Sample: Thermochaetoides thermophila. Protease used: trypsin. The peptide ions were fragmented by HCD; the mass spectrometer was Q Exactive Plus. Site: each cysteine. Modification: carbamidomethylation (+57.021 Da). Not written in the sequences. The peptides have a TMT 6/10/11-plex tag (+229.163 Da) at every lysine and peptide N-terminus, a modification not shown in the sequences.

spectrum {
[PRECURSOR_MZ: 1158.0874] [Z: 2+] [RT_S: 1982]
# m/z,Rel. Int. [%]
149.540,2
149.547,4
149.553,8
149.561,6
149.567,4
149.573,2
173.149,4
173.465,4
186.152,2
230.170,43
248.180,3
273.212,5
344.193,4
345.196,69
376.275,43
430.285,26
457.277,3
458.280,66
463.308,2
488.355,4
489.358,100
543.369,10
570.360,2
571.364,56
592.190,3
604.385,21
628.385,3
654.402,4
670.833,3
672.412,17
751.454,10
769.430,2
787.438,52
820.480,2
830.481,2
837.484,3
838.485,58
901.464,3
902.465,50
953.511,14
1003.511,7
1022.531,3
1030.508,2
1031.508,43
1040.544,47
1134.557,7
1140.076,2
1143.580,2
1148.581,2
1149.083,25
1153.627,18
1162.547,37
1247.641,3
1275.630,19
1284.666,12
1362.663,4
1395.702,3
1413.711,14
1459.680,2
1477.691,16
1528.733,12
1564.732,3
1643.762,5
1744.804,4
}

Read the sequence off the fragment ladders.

Precursor (2+) at m/z 1158.0874: neutral mass 2314.160 Da.

y series | from C-terminus | start H2O + H+ (19.018):
y1 376.275: +357.257 = K(+229.16)
y2 489.358: +113.083 = L/I
y3 604.385: +115.027 = D
y4 751.454: +147.069 = F
y5 838.485: +87.031 = S
y6 953.511: +115.026 = D
y7 1040.544: +87.033 = S
y8 1153.627: +113.083 = L/I
y9 1284.666: +131.039 = M
y10 1413.711: +129.045 = E
y11 1528.733: +115.022 = D
y12 1643.762: +115.029 = D
y13 1744.804: +101.042 = T
Interval from the last y ion to the full peptide (MH+): 570.36 = a stretch of undetermined residues

The b ions, taken from the N-terminus, build up from a proton (1.007):
b1 345.196: +344.189 = D with the terminal +229.16
b2 458.280: +113.084 = L/I
b3 571.364: +113.084 = L/I
b4 672.412: +101.048 = T
b5 787.438: +115.026 = D
b6 902.465: +115.027 = D
b7 1031.508: +129.043 = E
b8 1162.547: +131.039 = M
b9 1275.630: +113.083 = L/I
b10 1362.663: +87.033 = S
b11 1477.691: +115.028 = D
b12 1564.732: +87.041 = S

The matched peptide reads DIITDDEMISDSFDLK and has a calculated mass of 2314.166 Da. The mass differences alone cannot distinguish L from I.

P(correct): 99%
Ions assigned:
376.275	y1
489.358	y2
604.385	y3
751.454	y4
838.485	y5
953.511	y6
1040.544	y7
1153.627	y8
1284.666	y9
1413.711	y10
1528.733	y11
1643.762	y12
1744.804	y13
345.196	b1
458.280	b2
571.364	b3
672.412	b4
787.438	b5
902.465	b6
1031.508	b7
1162.547	b8
1275.630	b9
1362.663	b10
1477.691	b11
1564.732	b12
820.480	y5-H2O
1022.531	y7-H2O
1395.702	y10-H2O
654.402	b4-H2O
769.430	b5-H2O
1459.680	b11-H2O
430.285	a2
543.369	a3
1003.511	a7
1134.557	a8
1247.641	a9
1149.083	precursor-H2O²⁺
230.170	intact tag